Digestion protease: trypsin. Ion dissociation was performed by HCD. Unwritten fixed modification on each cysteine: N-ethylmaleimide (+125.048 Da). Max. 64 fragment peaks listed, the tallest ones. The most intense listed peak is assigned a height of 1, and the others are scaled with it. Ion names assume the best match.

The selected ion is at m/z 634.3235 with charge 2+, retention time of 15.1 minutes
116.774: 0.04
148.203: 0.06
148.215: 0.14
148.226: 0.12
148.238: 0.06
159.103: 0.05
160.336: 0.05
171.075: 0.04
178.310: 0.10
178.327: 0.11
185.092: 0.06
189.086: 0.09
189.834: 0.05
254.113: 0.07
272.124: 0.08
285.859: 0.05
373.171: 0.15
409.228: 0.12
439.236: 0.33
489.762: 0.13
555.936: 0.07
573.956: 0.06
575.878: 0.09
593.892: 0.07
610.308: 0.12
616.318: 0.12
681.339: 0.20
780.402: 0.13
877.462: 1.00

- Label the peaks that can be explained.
  171.075 → b2-H2O
189.086 → b2
272.124 → b3-H2O
373.171 → b4-H2O
409.228 → y3
439.236 → y8^2
489.762 → y9^2
610.308 → y5
681.339 → y6
780.402 → y7
877.462 → y8

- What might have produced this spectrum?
  TSTTPVASNPHR 99%

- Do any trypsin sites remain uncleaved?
  No site was missed.

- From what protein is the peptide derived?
  Putative Ser/Thr protein kinase (FGENESH: predicted gene_1.661, A0A0K3C8K2, Rhodotorula toruloides), residues 13 to 24.

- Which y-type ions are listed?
  y3, y5, y6, y7, y8 and y9.